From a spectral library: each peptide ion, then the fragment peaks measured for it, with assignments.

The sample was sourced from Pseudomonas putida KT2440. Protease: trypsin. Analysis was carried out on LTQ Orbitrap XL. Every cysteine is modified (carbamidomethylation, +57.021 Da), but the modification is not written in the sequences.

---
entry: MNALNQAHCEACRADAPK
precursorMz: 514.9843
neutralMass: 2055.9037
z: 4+
MZ: [147.114, 157.134, 158.092, 186.088, 201.069, 244.166, 246.091, 315.202, 385.190, 490.300, 543.240, 580.935, 581.275, 589.258, 604.611, 657.786, 693.302, 733.377, 749.316, 757.334, 814.360, 870.904]
rel_int: [20, 33, 32, 24, 35, 70, 65, 79, 21, 9, 36, 10, 18, 37, 31, 93, 90, 20, 34, 10, 100, 18]
ion: ["y1+", null, "NA-CO internal", "NA internal", null, "y2+", "b2+", "y3+", null, null, "b14+++", "y15+++", "y15+++ isotope", "y10++", "y16+++", "y11++", "y12++", null, null, "y13++", "b14++", "y15++"]
Est. probability: 0.99

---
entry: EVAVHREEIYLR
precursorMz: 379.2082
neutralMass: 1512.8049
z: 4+
MZ: [136.075, 143.118, 171.112, 175.119, 183.112, 276.155, 288.203, 361.680, 372.536, 404.224, 405.557, 429.236, 451.265, 452.736, 466.732, 476.270, 489.767, 531.322, 552.247, 558.299, 589.355, 607.830]
rel_int: [81, 100, 23, 34, 60, 3, 71, 3, 26, 3, 6, 11, 36, 17, 67, 24, 3, 6, 3, 55, 54, 6]
ion: ["Imm-Y", "VA-CO internal", "VA internal", "y1+", null, null, "y2+", null, "y8+++", null, "y9+++", "y10+++", "y3+", null, "b8-H2O++", null, "y7++", null, "HREE internal", "y8++", null, "y9++"]
Est. probability: 0.99

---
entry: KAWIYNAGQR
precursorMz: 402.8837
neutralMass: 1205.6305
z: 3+
MZ: [84.081, 86.097, 87.055, 110.071, 129.102, 136.075, 143.117, 157.133, 158.092, 175.118, 185.127, 274.186, 356.198, 360.198, 385.217, 431.236, 456.236, 499.300, 503.292, 512.782, 528.247, 545.277, 574.328, 691.314]
rel_int: [17, 50, 5, 5, 5, 100, 4, 33, 7, 25, 12, 16, 20, 24, 2, 14, 8, 21, 7, 14, 14, 14, 15, 2]
ion: ["Imm-K-NH3", "Imm-L/I", "Imm-N", null, null, "Imm-Y", null, null, "y1-NH3+", "y1+", null, null, null, "y3+", null, "y4+", null, "b4+", null, null, "y5-NH3+", "y5+", null, "y6-NH3+"]
Est. probability: 0.99